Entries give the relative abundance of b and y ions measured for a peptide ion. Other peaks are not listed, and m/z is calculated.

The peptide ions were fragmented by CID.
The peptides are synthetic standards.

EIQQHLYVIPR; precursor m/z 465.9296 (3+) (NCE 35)
MZ:175.119, relInt:1, label:y1
MZ:193.132, relInt:2, label:y3²⁺
MZ:242.666, relInt:7, label:y4²⁺
MZ:243.134, relInt:7, label:b2
MZ:272.172, relInt:15, label:y2
MZ:318.659, relInt:1, label:b5²⁺
MZ:324.197, relInt:5, label:y5²⁺
MZ:371.193, relInt:1, label:b3
MZ:375.201, relInt:1, label:b6²⁺
MZ:380.739, relInt:2, label:y6²⁺
MZ:385.256, relInt:100, label:y3
MZ:449.269, relInt:27, label:y7²⁺
MZ:456.732, relInt:2, label:b7²⁺
MZ:484.324, relInt:40, label:y4
MZ:499.251, relInt:1, label:b4
MZ:506.267, relInt:4, label:b8²⁺
MZ:513.298, relInt:62, label:y8²⁺
MZ:562.809, relInt:1, label:b9²⁺
MZ:577.327, relInt:34, label:y9²⁺
MZ:633.870, relInt:1, label:y10²⁺
MZ:636.310, relInt:1, label:b5
MZ:647.388, relInt:9, label:y5
MZ:749.394, relInt:1, label:b6
MZ:760.472, relInt:1, label:y6
MZ:897.531, relInt:1, label:y7
MZ:912.457, relInt:1, label:b7

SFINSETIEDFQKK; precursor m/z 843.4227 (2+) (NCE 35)
MZ:235.108, relInt:1, label:b2
MZ:275.208, relInt:5, label:y2
MZ:348.192, relInt:6, label:b3
MZ:403.266, relInt:5, label:y3
MZ:454.248, relInt:1, label:y7²⁺
MZ:462.235, relInt:4, label:b4
MZ:504.772, relInt:2, label:y8²⁺
MZ:549.267, relInt:5, label:b5
MZ:550.335, relInt:44, label:y4
MZ:569.293, relInt:2, label:y9²⁺
MZ:612.809, relInt:14, label:y10²⁺
MZ:665.362, relInt:43, label:y5
MZ:669.830, relInt:55, label:y11²⁺
MZ:678.309, relInt:6, label:b6
MZ:726.372, relInt:100, label:y12²⁺
MZ:770.370, relInt:2, label:b13²⁺
MZ:779.357, relInt:9, label:b7
MZ:794.404, relInt:61, label:y6
MZ:799.907, relInt:13, label:y13²⁺
MZ:892.441, relInt:6, label:b8
MZ:907.488, relInt:36, label:y7
MZ:1008.536, relInt:79, label:y8
MZ:1021.484, relInt:5, label:b9
MZ:1136.511, relInt:12, label:b10
MZ:1137.579, relInt:45, label:y9
MZ:1224.611, relInt:56, label:y10
MZ:1283.579, relInt:4, label:b11
MZ:1338.654, relInt:49, label:y11
MZ:1411.638, relInt:5, label:b12
MZ:1451.738, relInt:8, label:y12
MZ:1539.733, relInt:4, label:b13
MZ:1598.806, relInt:1, label:y13

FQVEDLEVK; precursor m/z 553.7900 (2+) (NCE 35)
MZ:246.181, relInt:5, label:y2
MZ:276.134, relInt:41, label:b2
MZ:302.171, relInt:1, label:y5²⁺
MZ:366.692, relInt:1, label:y6²⁺
MZ:375.203, relInt:13, label:b3
MZ:375.224, relInt:13, label:y3
MZ:480.256, relInt:4, label:y8²⁺
MZ:488.308, relInt:4, label:y4
MZ:504.245, relInt:2, label:b4
MZ:603.335, relInt:6, label:y5
MZ:619.272, relInt:2, label:b5
MZ:732.356, relInt:31, label:b6
MZ:732.377, relInt:31, label:y6
MZ:831.446, relInt:100, label:y7
MZ:861.399, relInt:5, label:b7
MZ:959.504, relInt:1, label:y8
MZ:960.467, relInt:3, label:b8

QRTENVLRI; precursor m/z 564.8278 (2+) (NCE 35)
MZ:258.132, relInt:1, label:b4²⁺
MZ:285.167, relInt:3, label:b2
MZ:288.203, relInt:4, label:y2
MZ:315.154, relInt:1, label:b5²⁺
MZ:364.688, relInt:2, label:b6²⁺
MZ:372.224, relInt:1, label:y6²⁺
MZ:386.215, relInt:1, label:b3
MZ:401.287, relInt:6, label:y3
MZ:421.230, relInt:1, label:b7²⁺
MZ:499.281, relInt:100, label:b8²⁺
MZ:500.355, relInt:15, label:y4
MZ:500.799, relInt:15, label:y8²⁺
MZ:515.257, relInt:11, label:b4
MZ:614.398, relInt:15, label:y5
MZ:629.300, relInt:3, label:b5
MZ:728.369, relInt:9, label:b6
MZ:743.441, relInt:3, label:y6
MZ:841.453, relInt:11, label:b7
MZ:844.489, relInt:14, label:y7
MZ:997.554, relInt:1, label:b8
MZ:1000.590, relInt:1, label:y8

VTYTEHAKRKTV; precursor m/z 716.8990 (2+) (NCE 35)
MZ:219.134, relInt:1, label:y2
MZ:347.229, relInt:8, label:y3
MZ:351.735, relInt:1, label:y6²⁺
MZ:364.187, relInt:1, label:b3
MZ:420.264, relInt:6, label:y7²⁺
MZ:465.234, relInt:2, label:b4
MZ:465.738, relInt:1, label:b8²⁺
MZ:484.785, relInt:2, label:y8²⁺
MZ:503.330, relInt:25, label:y4
MZ:535.309, relInt:20, label:y9²⁺
MZ:543.788, relInt:5, label:b9²⁺
MZ:594.277, relInt:4, label:b5
MZ:607.836, relInt:100, label:b10²⁺
MZ:616.841, relInt:47, label:y10²⁺
MZ:631.425, relInt:27, label:y5
MZ:658.359, relInt:33, label:b11²⁺
MZ:667.365, relInt:100, label:y11²⁺
MZ:702.462, relInt:33, label:y6
MZ:731.336, relInt:8, label:b6
MZ:802.373, relInt:16, label:b7
MZ:839.521, relInt:55, label:y7
MZ:930.468, relInt:13, label:b8
MZ:968.564, relInt:17, label:y8
MZ:1069.611, relInt:13, label:y9
MZ:1086.569, relInt:16, label:b9
MZ:1214.664, relInt:2, label:b10
MZ:1232.675, relInt:6, label:y10
MZ:1333.722, relInt:1, label:y11

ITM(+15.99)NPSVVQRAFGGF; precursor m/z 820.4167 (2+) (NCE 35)
MZ:280.129, relInt:4, label:y3
MZ:362.174, relInt:2, label:b3
MZ:427.198, relInt:17, label:y4
MZ:441.235, relInt:1, label:y8²⁺
MZ:476.217, relInt:22, label:b4
MZ:490.769, relInt:2, label:y9²⁺
MZ:498.235, relInt:7, label:y5
MZ:571.803, relInt:2, label:b10²⁺
MZ:573.270, relInt:3, label:b5
MZ:582.812, relInt:14, label:y11²⁺
MZ:607.322, relInt:15, label:b11²⁺
MZ:639.833, relInt:2, label:y12²⁺
MZ:654.336, relInt:47, label:y6
MZ:660.302, relInt:5, label:b6
MZ:680.856, relInt:78, label:b12²⁺
MZ:709.366, relInt:29, label:b13²⁺
MZ:713.351, relInt:34, label:y13²⁺
MZ:737.877, relInt:71, label:b14²⁺
MZ:759.371, relInt:28, label:b7
MZ:763.875, relInt:25, label:y14²⁺
MZ:782.394, relInt:54, label:y7
MZ:858.439, relInt:21, label:b8
MZ:881.463, relInt:100, label:y8
MZ:980.531, relInt:16, label:y9
MZ:986.498, relInt:16, label:b9
MZ:1067.563, relInt:14, label:y10
MZ:1142.599, relInt:13, label:b10
MZ:1164.616, relInt:96, label:y11
MZ:1213.636, relInt:45, label:b11
MZ:1278.659, relInt:33, label:y12
MZ:1360.704, relInt:9, label:b12
MZ:1425.694, relInt:4, label:y13
MZ:1474.747, relInt:1, label:b14

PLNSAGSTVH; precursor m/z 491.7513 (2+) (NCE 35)
MZ:156.077, relInt:14, label:y1
MZ:211.144, relInt:21, label:b2
MZ:255.145, relInt:2, label:y2
MZ:325.187, relInt:24, label:b3
MZ:329.661, relInt:1, label:y7²⁺
MZ:356.193, relInt:4, label:y3
MZ:386.683, relInt:1, label:y8²⁺
MZ:412.219, relInt:11, label:b4
MZ:443.225, relInt:7, label:y4
MZ:483.256, relInt:72, label:b5
MZ:500.246, relInt:27, label:y5
MZ:540.278, relInt:1, label:b6
MZ:571.283, relInt:19, label:y6
MZ:627.310, relInt:2, label:b7
MZ:658.315, relInt:26, label:y7
MZ:728.357, relInt:2, label:b8
MZ:772.358, relInt:100, label:y8
MZ:827.426, relInt:5, label:b9
MZ:885.442, relInt:8, label:y9

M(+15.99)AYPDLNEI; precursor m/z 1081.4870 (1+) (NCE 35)
MZ:375.187, relInt:1, label:y3
MZ:382.143, relInt:4, label:b3
MZ:479.196, relInt:1, label:b4
MZ:488.271, relInt:2, label:y4
MZ:594.223, relInt:3, label:b5
MZ:603.298, relInt:2, label:y5
MZ:700.351, relInt:100, label:y6
MZ:707.307, relInt:19, label:b6
MZ:821.350, relInt:11, label:b7
MZ:863.415, relInt:43, label:y7
MZ:934.452, relInt:2, label:y8
MZ:950.392, relInt:29, label:b8

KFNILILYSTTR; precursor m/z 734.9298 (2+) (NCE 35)
MZ:276.167, relInt:6, label:y2
MZ:276.171, relInt:6, label:b2
MZ:365.237, relInt:1, label:b6²⁺
MZ:377.214, relInt:5, label:y3
MZ:390.214, relInt:4, label:b3
MZ:427.243, relInt:1, label:y7²⁺
MZ:464.246, relInt:22, label:y4
MZ:503.298, relInt:17, label:b4
MZ:503.310, relInt:17, label:b8²⁺
MZ:540.327, relInt:1, label:y9²⁺
MZ:597.348, relInt:1, label:y10²⁺
MZ:597.350, relInt:1, label:b10²⁺
MZ:616.382, relInt:27, label:b5
MZ:627.310, relInt:54, label:y5
MZ:647.874, relInt:1, label:b11²⁺
MZ:729.466, relInt:2, label:b6
MZ:740.394, relInt:42, label:y6
MZ:842.550, relInt:23, label:b7
MZ:853.478, relInt:93, label:y7
MZ:966.562, relInt:100, label:y8
MZ:1005.613, relInt:11, label:b8
MZ:1079.646, relInt:20, label:y9
MZ:1092.645, relInt:4, label:b9
MZ:1193.689, relInt:41, label:y10
MZ:1193.693, relInt:41, label:b10
MZ:1294.741, relInt:2, label:b11
MZ:1340.757, relInt:39, label:y11

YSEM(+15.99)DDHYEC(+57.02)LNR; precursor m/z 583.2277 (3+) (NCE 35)
MZ:175.119, relInt:1, label:y1
MZ:201.627, relInt:1, label:y3²⁺
MZ:251.103, relInt:10, label:b2
MZ:281.642, relInt:1, label:y4²⁺
MZ:289.162, relInt:2, label:y2
MZ:346.163, relInt:1, label:y5²⁺
MZ:380.145, relInt:1, label:b3
MZ:402.246, relInt:4, label:y3
MZ:427.695, relInt:3, label:y6²⁺
MZ:447.650, relInt:3, label:b7²⁺
MZ:496.224, relInt:8, label:y7²⁺
MZ:527.181, relInt:2, label:b4
MZ:529.182, relInt:6, label:b8²⁺
MZ:553.738, relInt:16, label:y8²⁺
MZ:562.277, relInt:22, label:y4
MZ:593.703, relInt:2, label:b9²⁺
MZ:611.251, relInt:13, label:y9²⁺
MZ:642.208, relInt:7, label:b5
MZ:673.719, relInt:2, label:b10²⁺
MZ:684.769, relInt:31, label:y10²⁺
MZ:691.319, relInt:8, label:y5
MZ:730.261, relInt:1, label:b11²⁺
MZ:749.290, relInt:95, label:y11²⁺
MZ:757.234, relInt:2, label:b6
MZ:787.282, relInt:1, label:b12²⁺
MZ:792.806, relInt:100, label:y12²⁺
MZ:854.383, relInt:7, label:y6
MZ:894.293, relInt:3, label:b7
MZ:991.441, relInt:1, label:y7
MZ:1057.357, relInt:1, label:b8
MZ:1106.468, relInt:1, label:y8
MZ:1186.399, relInt:1, label:b9
MZ:1221.495, relInt:1, label:y9
MZ:1346.430, relInt:1, label:b10
MZ:1459.514, relInt:1, label:b11

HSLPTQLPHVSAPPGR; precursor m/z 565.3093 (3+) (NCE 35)
MZ:175.119, relInt:8, label:y1
MZ:218.121, relInt:2, label:b4²⁺
MZ:225.098, relInt:21, label:b2
MZ:232.140, relInt:2, label:y2
MZ:249.145, relInt:7, label:y5²⁺
MZ:329.193, relInt:29, label:y3
MZ:332.674, relInt:2, label:b6²⁺
MZ:338.182, relInt:9, label:b3
MZ:342.195, relInt:4, label:y7²⁺
MZ:389.216, relInt:7, label:b7²⁺
MZ:426.246, relInt:26, label:y4
MZ:435.235, relInt:4, label:b4
MZ:459.251, relInt:21, label:y9²⁺
MZ:497.283, relInt:39, label:y5
MZ:506.272, relInt:42, label:b9²⁺
MZ:536.283, relInt:7, label:b5
MZ:555.806, relInt:90, label:b10²⁺
MZ:579.823, relInt:2, label:y11²⁺
MZ:584.315, relInt:46, label:y6
MZ:599.322, relInt:12, label:b11²⁺
MZ:630.346, relInt:9, label:y12²⁺
MZ:664.341, relInt:10, label:b6
MZ:678.873, relInt:100, label:y13²⁺
MZ:683.367, relInt:47, label:b13²⁺
MZ:683.383, relInt:47, label:y7
MZ:731.894, relInt:7, label:b14²⁺
MZ:735.415, relInt:80, label:y14²⁺
MZ:760.404, relInt:19, label:b15²⁺
MZ:777.425, relInt:15, label:b7
MZ:778.931, relInt:33, label:y15²⁺
MZ:820.442, relInt:8, label:y8
MZ:874.478, relInt:2, label:b8
MZ:917.495, relInt:26, label:y9
MZ:1011.537, relInt:1, label:b9
MZ:1030.579, relInt:3, label:y10
MZ:1158.638, relInt:1, label:y11
MZ:1259.686, relInt:1, label:y12
MZ:1268.675, relInt:1, label:b12

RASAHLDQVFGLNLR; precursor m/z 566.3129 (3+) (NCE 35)
MZ:175.119, relInt:1, label:y1
MZ:228.146, relInt:1, label:b2
MZ:258.169, relInt:1, label:y4²⁺
MZ:262.140, relInt:10, label:b5²⁺
MZ:288.203, relInt:1, label:y2
MZ:315.178, relInt:1, label:b3
MZ:318.682, relInt:8, label:b6²⁺
MZ:360.214, relInt:3, label:y6²⁺
MZ:376.196, relInt:35, label:b7²⁺
MZ:386.215, relInt:8, label:b4
MZ:402.246, relInt:7, label:y3
MZ:409.748, relInt:1, label:y7²⁺
MZ:440.225, relInt:100, label:b8²⁺
MZ:473.777, relInt:2, label:y8²⁺
MZ:489.759, relInt:89, label:b9²⁺
MZ:515.330, relInt:7, label:y4
MZ:523.274, relInt:26, label:b5
MZ:531.291, relInt:4, label:y9²⁺
MZ:572.352, relInt:29, label:y5
MZ:587.833, relInt:2, label:y10²⁺
MZ:591.804, relInt:11, label:b11²⁺
MZ:636.358, relInt:5, label:b6
MZ:648.346, relInt:5, label:b12²⁺
MZ:656.362, relInt:5, label:y11²⁺
MZ:705.368, relInt:5, label:b13²⁺
MZ:719.420, relInt:91, label:y6
MZ:735.397, relInt:4, label:y13²⁺
MZ:751.385, relInt:10, label:b7
MZ:761.910, relInt:2, label:b14²⁺
MZ:770.915, relInt:1, label:y14²⁺
MZ:818.488, relInt:19, label:y7
MZ:879.443, relInt:3, label:b8
MZ:946.547, relInt:13, label:y8
MZ:978.512, relInt:2, label:b9
MZ:1061.574, relInt:9, label:y9
MZ:1125.580, relInt:1, label:b10
MZ:1174.658, relInt:1, label:y10
MZ:1182.601, relInt:1, label:b11
MZ:1409.728, relInt:1, label:b13

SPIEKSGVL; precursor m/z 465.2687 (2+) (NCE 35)
MZ:132.102, relInt:1, label:y1
MZ:185.092, relInt:19, label:b2
MZ:231.170, relInt:4, label:y2
MZ:252.163, relInt:1, label:y5²⁺
MZ:288.192, relInt:1, label:y3
MZ:298.176, relInt:19, label:b3
MZ:316.684, relInt:1, label:y6²⁺
MZ:350.187, relInt:4, label:b7²⁺
MZ:373.226, relInt:66, label:y7²⁺
MZ:375.224, relInt:4, label:y4
MZ:399.721, relInt:44, label:b8²⁺
MZ:421.753, relInt:100, label:y8²⁺
MZ:427.219, relInt:21, label:b4
MZ:503.319, relInt:31, label:y5
MZ:555.314, relInt:6, label:b5
MZ:632.361, relInt:74, label:y6
MZ:642.346, relInt:4, label:b6
MZ:699.367, relInt:7, label:b7
MZ:745.445, relInt:67, label:y7
MZ:798.436, relInt:51, label:b8
MZ:842.498, relInt:1, label:y8

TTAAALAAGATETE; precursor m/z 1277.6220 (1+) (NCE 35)
MZ:416.214, relInt:1, label:b5
MZ:479.198, relInt:1, label:y4
MZ:529.298, relInt:3, label:b6
MZ:550.235, relInt:2, label:y5
MZ:600.335, relInt:12, label:b7
MZ:607.257, relInt:4, label:y6
MZ:671.372, relInt:21, label:b8
MZ:678.294, relInt:29, label:y7
MZ:728.394, relInt:23, label:b9
MZ:749.331, relInt:26, label:y8
MZ:799.431, relInt:57, label:b10
MZ:862.415, relInt:10, label:y9
MZ:900.479, relInt:38, label:b11
MZ:933.452, relInt:11, label:y10
MZ:1004.490, relInt:5, label:y11
MZ:1029.521, relInt:51, label:b12
MZ:1075.527, relInt:6, label:y12
MZ:1130.569, relInt:100, label:b13
MZ:1176.574, relInt:1, label:y13